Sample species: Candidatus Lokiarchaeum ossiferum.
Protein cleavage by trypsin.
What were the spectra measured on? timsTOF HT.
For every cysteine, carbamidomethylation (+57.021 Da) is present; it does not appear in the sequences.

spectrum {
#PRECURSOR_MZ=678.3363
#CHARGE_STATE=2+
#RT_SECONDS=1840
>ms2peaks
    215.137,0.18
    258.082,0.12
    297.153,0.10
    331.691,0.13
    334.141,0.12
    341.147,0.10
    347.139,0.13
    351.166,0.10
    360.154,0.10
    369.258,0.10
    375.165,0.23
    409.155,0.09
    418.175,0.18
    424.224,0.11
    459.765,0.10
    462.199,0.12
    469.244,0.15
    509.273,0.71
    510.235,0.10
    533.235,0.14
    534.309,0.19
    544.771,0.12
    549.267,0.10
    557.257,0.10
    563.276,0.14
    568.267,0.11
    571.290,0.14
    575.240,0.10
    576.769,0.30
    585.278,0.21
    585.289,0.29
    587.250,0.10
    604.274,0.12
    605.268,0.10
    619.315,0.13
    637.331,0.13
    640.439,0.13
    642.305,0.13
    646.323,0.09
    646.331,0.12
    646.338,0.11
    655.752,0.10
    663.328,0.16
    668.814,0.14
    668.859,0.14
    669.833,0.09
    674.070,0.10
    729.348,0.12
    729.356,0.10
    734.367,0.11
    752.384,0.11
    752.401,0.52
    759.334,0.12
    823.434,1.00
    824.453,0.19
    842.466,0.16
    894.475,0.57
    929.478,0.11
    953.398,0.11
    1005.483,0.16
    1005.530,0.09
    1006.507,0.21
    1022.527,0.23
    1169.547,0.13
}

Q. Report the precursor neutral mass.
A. It comes to 1354.658 Da, via (m/z − 1.00728) × 2.

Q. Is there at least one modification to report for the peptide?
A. Reportable modification: yes; oxidation on M3.

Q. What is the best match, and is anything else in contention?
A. SVM[Oxidation]QAAGSVFTNK 99%

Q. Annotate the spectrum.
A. b3 (334.141), M[Oxidation]QA internal (347.139), M[Oxidation]QAA internal (418.175), b4 (462.199), b5-64 (469.244), y4 (509.273), b5 (533.235), y11-17^2 (576.769), y11^2 (585.289), b6-17 (587.250), b6 (604.274), parent-64^2 (646.338), parent-17^2 (669.833), y7 (752.401), y8 (823.434), y9 (894.475), y10-17 (1005.483), y10 (1022.527), y11 (1169.547)